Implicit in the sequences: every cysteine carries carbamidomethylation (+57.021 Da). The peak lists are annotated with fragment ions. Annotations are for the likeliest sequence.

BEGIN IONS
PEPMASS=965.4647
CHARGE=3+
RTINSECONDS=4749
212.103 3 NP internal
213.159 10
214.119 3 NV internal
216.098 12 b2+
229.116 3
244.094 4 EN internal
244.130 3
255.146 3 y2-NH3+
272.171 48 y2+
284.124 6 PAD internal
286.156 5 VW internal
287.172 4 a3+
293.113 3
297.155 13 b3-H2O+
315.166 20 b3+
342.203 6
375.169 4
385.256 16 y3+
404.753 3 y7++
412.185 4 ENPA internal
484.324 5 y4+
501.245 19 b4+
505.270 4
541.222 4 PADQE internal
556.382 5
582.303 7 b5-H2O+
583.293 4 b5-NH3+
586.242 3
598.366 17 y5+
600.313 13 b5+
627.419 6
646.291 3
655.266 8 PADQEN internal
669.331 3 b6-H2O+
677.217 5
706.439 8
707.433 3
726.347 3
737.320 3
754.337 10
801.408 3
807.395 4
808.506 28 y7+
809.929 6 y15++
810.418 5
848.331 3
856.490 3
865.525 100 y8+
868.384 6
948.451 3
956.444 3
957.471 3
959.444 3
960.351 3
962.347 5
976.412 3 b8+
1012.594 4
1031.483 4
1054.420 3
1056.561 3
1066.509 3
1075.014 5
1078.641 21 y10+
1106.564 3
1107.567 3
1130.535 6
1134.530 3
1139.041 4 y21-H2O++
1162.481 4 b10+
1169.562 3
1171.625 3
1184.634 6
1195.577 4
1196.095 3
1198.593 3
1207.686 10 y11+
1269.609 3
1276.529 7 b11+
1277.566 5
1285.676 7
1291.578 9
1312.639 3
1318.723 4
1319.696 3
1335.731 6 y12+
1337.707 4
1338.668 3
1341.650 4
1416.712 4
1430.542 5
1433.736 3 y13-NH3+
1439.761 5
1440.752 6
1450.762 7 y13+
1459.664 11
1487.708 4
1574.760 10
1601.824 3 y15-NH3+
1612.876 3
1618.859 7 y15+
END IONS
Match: NTVWVSCEGENPADQENVGPINVIPR (confidence 0.99)
Molecular formula: C123H192N36O43S
Calculated monoisotopic mass: 2893.3665 Da
Precursor mass error: +2.0 ppm
Intensity explained: 61%
Backbone bonds with an ion: 17 of 25
Protein's organism: Nasonia vitripennis
Measured neutral mass: 2893.372 Da
Residues whose order the peaks leave open: N1-T2, S6-E8, G9-E10, P12-A13, N17-V18, P20-I21, P25-R26
Probable second peptide in the scan: IVEYLQSMNEISAMTGDGVNDAPALKK [z=3] - b2+ 213.16, b3+ 342.20, y5+ 556.38, y6+ 627.42, y8+ 856.49, y13+ 1285.68, y14+ 1416.71

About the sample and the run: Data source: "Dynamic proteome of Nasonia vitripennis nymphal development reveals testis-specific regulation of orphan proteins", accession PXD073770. The specimen is from Nasonia vitripennis. Digested with trypsin. Note that the instrument was Q Exactive HF.